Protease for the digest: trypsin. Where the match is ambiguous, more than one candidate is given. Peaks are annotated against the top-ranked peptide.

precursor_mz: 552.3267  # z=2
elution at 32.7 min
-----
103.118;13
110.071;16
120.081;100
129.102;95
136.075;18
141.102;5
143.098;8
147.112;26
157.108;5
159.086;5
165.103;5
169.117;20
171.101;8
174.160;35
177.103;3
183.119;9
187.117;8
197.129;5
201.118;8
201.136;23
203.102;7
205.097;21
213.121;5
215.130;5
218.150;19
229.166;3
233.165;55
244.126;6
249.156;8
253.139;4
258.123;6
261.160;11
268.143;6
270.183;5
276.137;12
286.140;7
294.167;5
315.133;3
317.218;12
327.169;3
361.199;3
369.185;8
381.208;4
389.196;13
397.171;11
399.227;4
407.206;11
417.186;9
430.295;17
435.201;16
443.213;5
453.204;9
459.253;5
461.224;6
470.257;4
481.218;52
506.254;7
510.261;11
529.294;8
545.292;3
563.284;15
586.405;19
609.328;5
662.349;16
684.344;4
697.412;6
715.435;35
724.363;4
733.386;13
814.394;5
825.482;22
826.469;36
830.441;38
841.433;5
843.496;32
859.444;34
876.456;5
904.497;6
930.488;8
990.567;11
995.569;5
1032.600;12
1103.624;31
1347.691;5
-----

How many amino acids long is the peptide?
10 residues long.

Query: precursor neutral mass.
The neutral mass is 1102.639 Da, from (m/z − 1.00728) × 2.

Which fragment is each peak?
147.11 (y(1) +K), 218.15 (y(2) +A), 317.22 (y(3) +V), 715.44 (y(7)), 843.50 (y(8) +Q), 990.57 (y(9) +F), 261.16 (b(2) +LF), 129.10 (y(1)-H2O), 825.48 (y(8)-H2O), 826.47 (y(8)-NH3), 233.17 (a(2)), 270.18 (internal GVL), 286.14 (internal EGV), 399.23 (internal EGVL), 120.08 (imm F)

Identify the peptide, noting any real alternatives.
LFQEGVLVAK - firm, 99%

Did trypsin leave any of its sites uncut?
None present.

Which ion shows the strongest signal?
The peak at m/z 120.081 comes from imm F, that is, the immonium ion of phenylalanine.